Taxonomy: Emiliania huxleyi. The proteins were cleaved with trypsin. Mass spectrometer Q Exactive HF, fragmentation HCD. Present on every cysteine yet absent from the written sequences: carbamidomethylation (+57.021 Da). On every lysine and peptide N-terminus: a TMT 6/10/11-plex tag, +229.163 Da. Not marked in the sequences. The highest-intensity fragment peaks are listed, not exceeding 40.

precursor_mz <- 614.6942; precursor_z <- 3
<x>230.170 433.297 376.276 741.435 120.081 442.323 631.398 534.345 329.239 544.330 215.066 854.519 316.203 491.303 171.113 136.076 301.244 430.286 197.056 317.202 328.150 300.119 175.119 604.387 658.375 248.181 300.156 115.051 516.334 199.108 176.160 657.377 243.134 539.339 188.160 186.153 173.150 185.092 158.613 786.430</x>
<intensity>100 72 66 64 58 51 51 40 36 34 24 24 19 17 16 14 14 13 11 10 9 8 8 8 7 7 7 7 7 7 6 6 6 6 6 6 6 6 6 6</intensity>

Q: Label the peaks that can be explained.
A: 376.276 (y1); 433.297 (y2); 534.345 (y3); 631.398 (y4); 316.203 (y4++); 329.239 (b1); 442.323 (b2); 741.435 (b5); 854.519 (b6); 516.334 (y3-H2O); 301.244 (a1); 171.113 (internal-PT-CO); 185.092 (internal-PS); 199.108 (internal-PT); 243.134 (internal-IE); 300.119 (internal-PSD); 230.170 (tag ion)

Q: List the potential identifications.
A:
1. VLPSDLIEDPTGK: 99%